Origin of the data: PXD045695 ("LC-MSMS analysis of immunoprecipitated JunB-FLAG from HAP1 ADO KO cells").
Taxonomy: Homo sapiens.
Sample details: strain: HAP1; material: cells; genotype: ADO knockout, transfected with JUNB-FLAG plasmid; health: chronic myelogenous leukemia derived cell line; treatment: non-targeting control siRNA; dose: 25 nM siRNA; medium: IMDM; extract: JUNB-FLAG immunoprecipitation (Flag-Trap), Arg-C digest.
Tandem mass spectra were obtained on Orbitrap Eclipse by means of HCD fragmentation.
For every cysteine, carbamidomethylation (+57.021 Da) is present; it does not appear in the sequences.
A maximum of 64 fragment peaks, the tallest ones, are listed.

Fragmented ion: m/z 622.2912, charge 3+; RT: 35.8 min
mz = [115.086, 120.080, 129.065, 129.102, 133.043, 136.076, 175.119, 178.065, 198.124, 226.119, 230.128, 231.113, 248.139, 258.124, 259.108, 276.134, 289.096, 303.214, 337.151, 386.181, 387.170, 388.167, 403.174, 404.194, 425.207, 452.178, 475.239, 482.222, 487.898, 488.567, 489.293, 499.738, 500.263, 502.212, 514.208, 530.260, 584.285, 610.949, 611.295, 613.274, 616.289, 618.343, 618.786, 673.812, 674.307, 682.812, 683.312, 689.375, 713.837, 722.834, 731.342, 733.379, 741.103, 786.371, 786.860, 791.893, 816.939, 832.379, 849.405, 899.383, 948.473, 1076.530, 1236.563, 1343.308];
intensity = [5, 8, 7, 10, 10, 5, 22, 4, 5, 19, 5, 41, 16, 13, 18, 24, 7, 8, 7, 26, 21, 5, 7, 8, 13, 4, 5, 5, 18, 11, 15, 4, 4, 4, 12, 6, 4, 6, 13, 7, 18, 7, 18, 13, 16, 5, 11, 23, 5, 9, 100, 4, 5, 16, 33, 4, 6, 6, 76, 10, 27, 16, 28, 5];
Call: QFQPQCQVCAEWKR (prob. 0.99)
Chemical formula: C80H121N25O23S2; Calculated mass: 1863.8509 Da; Precursor error: +0.5 ppm; From protein: Uncharacterized protein CXorf38 (CXorf38, Q8TB03); Neutral mass: 1863.852 Da
Peak annotations: 120.080 [Imm-F] | 133.043 [Imm-C(cam)] | 175.119 [y1] | 198.124 [internal QP-CO] | 226.119 [internal QP] | 248.139 [a2] | 258.124 [b2-H2O] | 259.108 [b2-NH3] | 276.134 [b2] | 289.096 [internal QC] | 303.214 [y2] | 386.181 [b3-H2O] | 387.170 [b3-NH3] | 388.167 [internal CQV] | 404.194 [b3] | 425.207 [y6^2+] | 487.898 [y11^3+] | 489.293 [y3] | 514.208 [internal QPQC] | 530.260 [y8-NH3^2+] | 611.295 [b5-H2O] | 613.274 [internal PQCQV] | 616.289 [p-H2O^3+] | 618.343 [y4] | 618.786 [y9^2+] | 673.812 [y10-H2O^2+] | 674.307 [y10-NH3^2+] | 682.812 [y10^2+] | 689.375 [y5] | 722.834 [y11-NH3^2+] | 731.342 [y11^2+] | 786.371 [y12-H2O^2+] | 786.860 [y12-NH3^2+] | 832.379 [y6-NH3] | 849.405 [y6] | 899.383 [b7-H2O] | 948.473 [y7] | 1076.530 [y8] | 1236.563 [y9]